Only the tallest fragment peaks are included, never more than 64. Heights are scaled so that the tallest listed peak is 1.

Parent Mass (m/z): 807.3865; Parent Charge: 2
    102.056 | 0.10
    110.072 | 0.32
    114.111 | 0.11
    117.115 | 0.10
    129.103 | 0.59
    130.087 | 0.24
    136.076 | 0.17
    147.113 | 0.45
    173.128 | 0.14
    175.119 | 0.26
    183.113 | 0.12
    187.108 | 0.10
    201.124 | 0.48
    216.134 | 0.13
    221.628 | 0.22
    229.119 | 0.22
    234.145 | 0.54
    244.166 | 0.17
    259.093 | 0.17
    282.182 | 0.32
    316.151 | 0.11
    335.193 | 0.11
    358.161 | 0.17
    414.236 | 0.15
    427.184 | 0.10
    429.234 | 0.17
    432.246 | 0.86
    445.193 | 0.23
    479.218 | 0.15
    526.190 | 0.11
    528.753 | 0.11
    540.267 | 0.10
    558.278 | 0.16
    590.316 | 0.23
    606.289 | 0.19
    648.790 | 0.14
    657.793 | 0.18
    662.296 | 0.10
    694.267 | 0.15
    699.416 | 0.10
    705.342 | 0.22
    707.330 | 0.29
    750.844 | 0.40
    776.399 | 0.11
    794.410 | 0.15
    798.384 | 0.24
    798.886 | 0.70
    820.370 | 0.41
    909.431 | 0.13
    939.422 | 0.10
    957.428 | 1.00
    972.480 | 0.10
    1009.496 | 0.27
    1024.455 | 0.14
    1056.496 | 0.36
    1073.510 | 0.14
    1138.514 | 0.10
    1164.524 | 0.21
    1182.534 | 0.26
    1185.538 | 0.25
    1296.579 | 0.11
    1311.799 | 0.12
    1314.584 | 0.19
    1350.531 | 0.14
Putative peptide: ISVEEVHDDGTPTSK
Match probability: 99%
Chemical formula: C67H108N18O28
Calculated monoisotopic mass: 1612.7580 Da
Backbone bonds with an ion: 13 of 14
Protein match: 26S proteasome non-ATPase regulatory subunit 7 (PSMD7, P51665)
Residues: 139-153
Taxon: Homo sapiens
Observed mass: 1612.758 Da
Labelled peaks: Imm-E = 102.056 | Imm-H = 110.072 | y1-18 = 129.103 | y1-17 = 130.087 | y1 = 147.113 | a2 = 173.128 | b2-18 = 183.113 | int SV = 187.108 | b2 = 201.124 | y2-18 = 216.134 | int VE = 229.119 | y2 = 234.145 | int EE = 259.093 | b3-18 = 282.182 | int SVE = 316.151 | y3 = 335.193 | int VEE = 358.161 | y4-18 = 414.236 | b4 = 429.234 | y4 = 432.246 | int SVEE = 445.193 | y9(2+) = 479.218 | y10(2+) = 528.753 | b5-18 = 540.267 | b5 = 558.278 | y6 = 590.316 | y12-18(2+) = 648.790 | y12(2+) = 657.793 | y7 = 705.342 | y13(2+) = 707.330 | y14(2+) = 750.844 | b7-18 = 776.399 | b7 = 794.410 | p-18(2+) = 798.384 | y8 = 820.370 | b8 = 909.431 | y9-18 = 939.422 | y9 = 957.428 | b9 = 1024.455 | y10 = 1056.496 | b11-18 = 1164.524 | b11 = 1182.534 | y11 = 1185.538 | y12-18 = 1296.579 | y12 = 1314.584

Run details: The origin of the sample is Homo sapiens. Sample conditions: material: kidney tissue; method: LC-MS/MS, Q Exactive HF. Method used for fragmentation: HCD.